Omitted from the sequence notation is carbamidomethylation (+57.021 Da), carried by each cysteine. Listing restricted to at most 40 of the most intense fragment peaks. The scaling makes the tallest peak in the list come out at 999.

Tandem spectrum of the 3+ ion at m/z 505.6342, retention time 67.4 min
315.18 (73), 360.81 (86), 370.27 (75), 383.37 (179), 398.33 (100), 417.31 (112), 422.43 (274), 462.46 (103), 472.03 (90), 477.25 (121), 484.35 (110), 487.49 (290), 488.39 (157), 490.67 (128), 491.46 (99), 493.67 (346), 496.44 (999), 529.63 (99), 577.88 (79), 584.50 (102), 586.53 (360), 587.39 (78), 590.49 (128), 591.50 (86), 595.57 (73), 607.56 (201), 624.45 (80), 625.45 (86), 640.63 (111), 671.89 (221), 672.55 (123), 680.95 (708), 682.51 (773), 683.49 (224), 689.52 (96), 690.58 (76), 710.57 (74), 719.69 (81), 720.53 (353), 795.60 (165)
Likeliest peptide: K[Label:13C(6)15N(2)]LDAGNIISQQAIK[Label:13C(6)15N(2)], 99%
Modified residues: a heavy SILAC label on K1 and a heavy SILAC label on K14
Formula: C53[13C]12H115N15[15N]4O21
Explained intensity: 37%
Bond coverage: 5 of 13
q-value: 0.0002
Ion assignments:
| m/z | ion |
|---|---|
| 595.57 | y5 |
| 682.51 | y6 +S |
| 795.60 | y7 +I |
| 398.33 | y7 2+ |
| 607.56 | b6 |
| 720.53 | b7 +I |
| 360.81 | b7 2+ |
| 417.31 | b8 2+ +I |
| 680.95 | b13 2+ |
| 624.45 | b12 2+ or y12-H2O 2+ |
| 683.49 | y6 isotope |

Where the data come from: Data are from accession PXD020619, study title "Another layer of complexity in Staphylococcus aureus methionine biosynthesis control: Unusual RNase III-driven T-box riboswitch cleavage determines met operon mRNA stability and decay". Sample organism: Staphylococcus aureus subsp. aureus str. Newman. The proteins underwent trypsin digestion. These are CID spectra. Low-resolution MS/MS; allow 0.5 m/z on fragment masses.